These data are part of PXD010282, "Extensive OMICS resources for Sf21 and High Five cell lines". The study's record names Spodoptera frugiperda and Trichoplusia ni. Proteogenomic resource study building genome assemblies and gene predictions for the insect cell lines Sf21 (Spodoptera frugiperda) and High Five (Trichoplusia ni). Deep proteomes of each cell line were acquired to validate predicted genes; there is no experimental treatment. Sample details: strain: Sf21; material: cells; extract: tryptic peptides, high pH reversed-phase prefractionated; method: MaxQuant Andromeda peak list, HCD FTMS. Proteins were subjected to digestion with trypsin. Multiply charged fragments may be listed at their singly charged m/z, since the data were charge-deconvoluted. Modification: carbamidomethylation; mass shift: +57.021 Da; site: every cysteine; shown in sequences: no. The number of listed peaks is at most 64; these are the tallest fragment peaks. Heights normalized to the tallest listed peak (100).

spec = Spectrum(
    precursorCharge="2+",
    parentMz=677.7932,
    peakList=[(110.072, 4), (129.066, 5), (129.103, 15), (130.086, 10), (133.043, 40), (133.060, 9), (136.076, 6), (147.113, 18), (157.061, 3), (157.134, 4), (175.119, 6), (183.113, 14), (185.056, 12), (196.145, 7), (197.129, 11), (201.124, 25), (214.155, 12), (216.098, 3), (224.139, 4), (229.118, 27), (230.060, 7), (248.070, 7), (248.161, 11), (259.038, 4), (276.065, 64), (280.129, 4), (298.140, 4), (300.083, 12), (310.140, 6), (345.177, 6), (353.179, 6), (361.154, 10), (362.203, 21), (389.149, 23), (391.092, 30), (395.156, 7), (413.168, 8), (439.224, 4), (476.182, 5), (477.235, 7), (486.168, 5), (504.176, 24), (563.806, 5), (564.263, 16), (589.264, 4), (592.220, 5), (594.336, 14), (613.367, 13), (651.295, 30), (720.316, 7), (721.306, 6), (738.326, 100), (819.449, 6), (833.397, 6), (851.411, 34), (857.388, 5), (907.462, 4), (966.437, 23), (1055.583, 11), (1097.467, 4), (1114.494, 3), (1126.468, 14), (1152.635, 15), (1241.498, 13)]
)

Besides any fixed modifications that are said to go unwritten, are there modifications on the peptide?
No reportable modification.

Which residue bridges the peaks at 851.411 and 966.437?
Observed 115.026, residue mass 115.027, matched to aspartate (D).

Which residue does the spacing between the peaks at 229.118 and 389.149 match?
Delta = 160.031; match: cysteine (C) with carbamidomethylation (residue mass 160.031).

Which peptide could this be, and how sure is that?
LDCDISSSDNTK, 0.99

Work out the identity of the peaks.
y1 147.113 | y2 248.161 | y3 362.203 | y4 477.235 | y5 564.263 | y6 651.295 | y7 738.326 | y8 851.411 | y9 966.437 | y10 1126.468 | y11 1241.498 | b2 229.118 | b3 389.149 | b4 504.176 | y1-H2O 129.103 | y1-NH3 130.086 | y3-NH3 345.177 | y7-H2O 720.316 | y7-NH3 721.306 | y8-H2O 833.397 | b4-H2O 486.168 | a2 201.124 | a3 361.154 | a4 476.182 | NT internal 216.098 | DC-CO internal 248.070 | DC internal 276.065 | DCD internal 391.092 | imm(C(cam)) 133.043

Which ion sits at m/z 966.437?
m/z 966.437: y9, the last 9 residues (DISSSDNTK), charge 1+.

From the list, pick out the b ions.
b2, b3 and b4.